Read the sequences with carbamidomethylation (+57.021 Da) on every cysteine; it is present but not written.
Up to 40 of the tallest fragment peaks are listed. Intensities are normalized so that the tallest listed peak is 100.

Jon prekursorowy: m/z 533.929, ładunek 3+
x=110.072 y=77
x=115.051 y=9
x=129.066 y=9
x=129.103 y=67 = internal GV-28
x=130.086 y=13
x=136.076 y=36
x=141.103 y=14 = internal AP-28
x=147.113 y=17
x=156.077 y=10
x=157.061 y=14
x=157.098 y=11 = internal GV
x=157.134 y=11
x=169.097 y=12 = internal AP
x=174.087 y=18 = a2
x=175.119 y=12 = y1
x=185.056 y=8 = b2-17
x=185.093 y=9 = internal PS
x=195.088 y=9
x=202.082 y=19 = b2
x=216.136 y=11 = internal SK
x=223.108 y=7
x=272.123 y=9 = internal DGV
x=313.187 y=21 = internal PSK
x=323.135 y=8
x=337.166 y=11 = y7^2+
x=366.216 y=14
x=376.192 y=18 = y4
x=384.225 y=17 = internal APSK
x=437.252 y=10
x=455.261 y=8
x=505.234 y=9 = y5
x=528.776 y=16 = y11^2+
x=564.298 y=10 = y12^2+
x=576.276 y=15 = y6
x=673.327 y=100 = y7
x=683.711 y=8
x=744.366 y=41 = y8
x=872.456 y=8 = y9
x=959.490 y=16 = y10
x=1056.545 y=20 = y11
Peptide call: NSDGVAPSKAPAQ[+0.9840]GSGR (0.99)
Modifications: deamidation on Q13
Chemical formula: C64H106N22O26
Calculated monoisotopic mass: 1598.7649 Da
Share of listed intensity explained: 65%
Cleavages seen: 11 of 16
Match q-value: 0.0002
Order taken from the database: N1-S2, D3-V5, G14-G16

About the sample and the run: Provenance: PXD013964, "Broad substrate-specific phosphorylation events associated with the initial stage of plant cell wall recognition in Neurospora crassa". Taxonomy: Neurospora crassa. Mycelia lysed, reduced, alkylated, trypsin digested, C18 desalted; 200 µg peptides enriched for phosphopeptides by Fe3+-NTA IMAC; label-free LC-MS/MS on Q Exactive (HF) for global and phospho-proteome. The protease here was trypsin.